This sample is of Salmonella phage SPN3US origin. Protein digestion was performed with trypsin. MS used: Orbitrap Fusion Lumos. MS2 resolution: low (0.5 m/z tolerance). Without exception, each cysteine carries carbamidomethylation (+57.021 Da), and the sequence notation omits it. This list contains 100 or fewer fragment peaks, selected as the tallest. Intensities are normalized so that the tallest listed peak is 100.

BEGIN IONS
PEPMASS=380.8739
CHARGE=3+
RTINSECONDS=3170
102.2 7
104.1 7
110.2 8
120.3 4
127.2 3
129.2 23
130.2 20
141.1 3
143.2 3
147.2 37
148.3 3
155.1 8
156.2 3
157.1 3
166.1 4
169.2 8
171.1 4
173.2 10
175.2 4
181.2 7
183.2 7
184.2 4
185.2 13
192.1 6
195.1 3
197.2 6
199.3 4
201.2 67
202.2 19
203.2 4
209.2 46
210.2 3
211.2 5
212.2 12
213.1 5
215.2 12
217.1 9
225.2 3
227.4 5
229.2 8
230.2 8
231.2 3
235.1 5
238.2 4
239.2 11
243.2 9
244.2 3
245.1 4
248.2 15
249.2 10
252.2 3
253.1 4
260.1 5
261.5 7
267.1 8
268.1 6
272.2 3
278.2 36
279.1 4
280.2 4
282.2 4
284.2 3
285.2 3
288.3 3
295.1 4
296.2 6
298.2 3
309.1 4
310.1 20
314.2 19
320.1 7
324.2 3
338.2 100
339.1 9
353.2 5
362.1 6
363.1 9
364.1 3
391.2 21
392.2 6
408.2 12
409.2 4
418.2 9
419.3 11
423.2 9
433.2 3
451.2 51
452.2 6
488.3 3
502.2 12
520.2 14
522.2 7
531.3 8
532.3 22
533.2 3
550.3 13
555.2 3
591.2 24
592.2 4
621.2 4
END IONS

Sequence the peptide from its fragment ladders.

At charge 3+, a precursor m/z of 380.8739 gives a neutral mass of 1139.600 Da.

y series, C-terminal residue first, counted from water plus a proton (19.018):
y1 147.2: +128.2 = K/Q
y2 278.2: +131.0 = M
y3 391.2: +113.0 = L/I
y4 520.2: +129.0 = E
y5 591.2: +71.0 = A
How far from the last y ion to MH+? 549.4 = residues left unassigned

From the N-terminus, the b series, with one proton (1.007) as its origin:
b2 209.2: +208.2 = perhaps A + H (order unknown)
b3 338.2: +129.0 = E
b4 451.2: +113.0 = L/I
b5 550.3: +99.1 = V
b6 621.2: +70.9 = A

Result: (208.2 Da)ELVAELM(K/Q), incomplete where a mass is shown. Each L may be isoleucine.

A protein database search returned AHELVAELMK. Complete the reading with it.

208.2 = AH (calculated 208.096)
Peptide mass: 1139.601 Da (calculated).

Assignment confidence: very high, 99%
Annotated peaks:
104.1  imm M
110.2  imm H
147.2  y1+
209.2  b2+
278.2  y2+
310.1  a3+
338.2  b3+
391.2  y3+
392.2  y3+ M+1
423.2  a4+ or b8-H2O++
451.2  b4+
452.2  b4+ M+1
520.2  y4+
532.3  b5-H2O+
533.2  b5-H2O+ M+1
550.3  b5+
591.2  y5+
592.2  y5+ M+1
621.2  b6+